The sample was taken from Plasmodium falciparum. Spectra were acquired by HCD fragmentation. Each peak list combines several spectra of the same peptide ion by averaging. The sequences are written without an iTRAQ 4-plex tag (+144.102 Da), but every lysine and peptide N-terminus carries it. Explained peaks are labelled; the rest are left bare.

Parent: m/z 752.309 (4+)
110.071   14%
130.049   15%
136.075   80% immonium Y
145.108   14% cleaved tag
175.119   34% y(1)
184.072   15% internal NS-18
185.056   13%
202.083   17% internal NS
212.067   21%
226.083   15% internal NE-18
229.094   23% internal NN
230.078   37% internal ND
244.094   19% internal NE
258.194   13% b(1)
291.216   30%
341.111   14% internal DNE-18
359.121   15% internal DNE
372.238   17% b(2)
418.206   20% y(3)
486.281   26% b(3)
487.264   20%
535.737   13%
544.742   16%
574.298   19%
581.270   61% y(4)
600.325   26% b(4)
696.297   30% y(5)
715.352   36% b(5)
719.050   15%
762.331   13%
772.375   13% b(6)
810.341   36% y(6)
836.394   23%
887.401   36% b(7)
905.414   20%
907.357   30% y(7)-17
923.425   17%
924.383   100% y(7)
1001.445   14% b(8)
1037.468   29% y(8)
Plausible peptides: {"LNNNDGDNSYDNENDMINNDYNER": 0.99}
Mods: only the fixed ones
Calculated mass: 3005.2087 Da
Matched intensity: 76%
Bond coverage: 15 of 23
Order not fixed by the main ion series: S9-M16, N22-E23